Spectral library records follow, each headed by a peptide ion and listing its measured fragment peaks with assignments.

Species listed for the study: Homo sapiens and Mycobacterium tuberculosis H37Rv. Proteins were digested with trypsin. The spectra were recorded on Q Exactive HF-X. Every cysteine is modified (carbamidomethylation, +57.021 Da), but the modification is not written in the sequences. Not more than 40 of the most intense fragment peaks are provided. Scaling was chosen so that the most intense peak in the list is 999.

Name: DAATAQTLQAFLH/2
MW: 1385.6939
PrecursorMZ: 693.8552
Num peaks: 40
110.071 241 imm H
120.081 317 imm F
129.102 309
136.076 895
147.113 156
156.076 509 y1
159.076 351 a2
169.134 158
173.092 273
183.149 602
186.123 934
187.071 771 b2
211.144 217
213.088 144
214.118 232
226.119 159
244.164 165
249.159 999
258.108 331 b3
269.160 236 y2
277.154 209
303.422 163
321.177 161
341.145 300 b4-H2O
341.218 474
359.156 195 b4
412.183 215 b5-H2O
416.227 191 y3
482.295 372
487.266 225 y4
623.375 179
654.380 146
721.381 199
767.465 142
829.454 217 y7
833.508 142
891.484 147
963.586 546
1110.471 528
1173.719 300
How sure: near certain